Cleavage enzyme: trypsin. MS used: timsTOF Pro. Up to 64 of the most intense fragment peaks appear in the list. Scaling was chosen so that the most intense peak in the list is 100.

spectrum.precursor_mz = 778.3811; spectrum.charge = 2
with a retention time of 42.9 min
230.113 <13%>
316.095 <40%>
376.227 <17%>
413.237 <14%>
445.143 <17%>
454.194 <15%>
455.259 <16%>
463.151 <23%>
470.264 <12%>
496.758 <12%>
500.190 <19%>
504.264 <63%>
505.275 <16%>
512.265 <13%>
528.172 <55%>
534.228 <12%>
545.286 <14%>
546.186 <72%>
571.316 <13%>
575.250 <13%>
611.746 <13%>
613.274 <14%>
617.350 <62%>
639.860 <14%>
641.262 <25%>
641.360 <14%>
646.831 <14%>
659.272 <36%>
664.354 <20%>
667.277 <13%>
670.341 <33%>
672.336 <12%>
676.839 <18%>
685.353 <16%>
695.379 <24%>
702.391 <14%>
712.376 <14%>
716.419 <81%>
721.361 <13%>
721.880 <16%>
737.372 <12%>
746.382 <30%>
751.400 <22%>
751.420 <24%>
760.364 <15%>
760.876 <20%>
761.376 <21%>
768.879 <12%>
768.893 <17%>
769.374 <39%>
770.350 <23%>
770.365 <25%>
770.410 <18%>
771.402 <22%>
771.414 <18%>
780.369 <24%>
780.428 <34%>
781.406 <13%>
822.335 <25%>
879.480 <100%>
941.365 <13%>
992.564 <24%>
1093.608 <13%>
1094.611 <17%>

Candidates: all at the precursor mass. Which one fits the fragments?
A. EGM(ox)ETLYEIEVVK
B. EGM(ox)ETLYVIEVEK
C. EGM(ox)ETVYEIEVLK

B, that is, EGM(ox)ETLYVIEVEK. Matching the b and y ions to the spectrum gives 6 for A, 8 for B and 4 for C.

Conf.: 99%
Interpreted peaks: y7 at 879.48, y6 at 716.42, b5-H2O at 546.19, y4 at 504.26, y5 at 617.35, b3-H2O at 316.10, p-H2O^2 at 769.37, b6-H2O at 659.27, p-CH4SO^2 at 746.38, b7-H2O at 822.34, y8 at 992.56, b4 at 463.15, y11-NH3^2 at 676.84, b4-H2O at 445.14, y11^2 at 685.35, y9 at 1093.61